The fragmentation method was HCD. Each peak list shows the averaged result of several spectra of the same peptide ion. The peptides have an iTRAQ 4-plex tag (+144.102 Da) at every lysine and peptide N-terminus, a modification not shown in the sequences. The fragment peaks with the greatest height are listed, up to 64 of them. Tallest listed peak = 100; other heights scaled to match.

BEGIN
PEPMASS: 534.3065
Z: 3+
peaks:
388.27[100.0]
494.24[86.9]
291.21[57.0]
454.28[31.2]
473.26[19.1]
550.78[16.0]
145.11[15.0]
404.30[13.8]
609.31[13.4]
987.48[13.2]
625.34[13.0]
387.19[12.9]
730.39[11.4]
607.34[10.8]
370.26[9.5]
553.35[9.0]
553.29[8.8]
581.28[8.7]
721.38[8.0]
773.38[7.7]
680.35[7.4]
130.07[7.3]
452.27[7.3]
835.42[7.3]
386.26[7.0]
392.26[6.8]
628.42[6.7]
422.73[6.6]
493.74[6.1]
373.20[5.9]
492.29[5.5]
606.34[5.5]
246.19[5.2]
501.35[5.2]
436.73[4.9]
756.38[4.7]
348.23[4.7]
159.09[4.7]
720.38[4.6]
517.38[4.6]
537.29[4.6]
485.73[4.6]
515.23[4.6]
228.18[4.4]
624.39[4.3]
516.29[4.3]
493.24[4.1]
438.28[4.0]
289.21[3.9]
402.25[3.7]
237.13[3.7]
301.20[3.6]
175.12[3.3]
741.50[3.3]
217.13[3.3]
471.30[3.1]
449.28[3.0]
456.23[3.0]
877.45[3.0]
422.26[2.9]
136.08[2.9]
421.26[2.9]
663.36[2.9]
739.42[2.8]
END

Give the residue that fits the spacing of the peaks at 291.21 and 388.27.
Gap of 97.06 observed, consistent with residue mass 97.05 for proline (P).

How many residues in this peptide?
Its length is 11 residues.

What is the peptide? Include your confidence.
GRDWNVDLIPK
Match probability: 99%

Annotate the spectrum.
388.27 y2, 494.24 b7++, 291.21 y1, 473.26 b3, 550.78 b8++, 145.11 cleaved tag, 987.48 b7, 387.19 b5++, 370.26 y2-H2O, 773.38 b5, 501.35 y3, 436.73 b6++, 159.09 immonium W, 485.73 b7-NH3++, 515.23 internal-DWNV, 237.13 b3++, 456.23 b3-NH3

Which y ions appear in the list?
y1, y2 and y3.

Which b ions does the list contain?
b3, b5, b6, b7 and b8.

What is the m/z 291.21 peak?
At m/z 291.21: y1, corresponding to the last residue (K), charge 1+.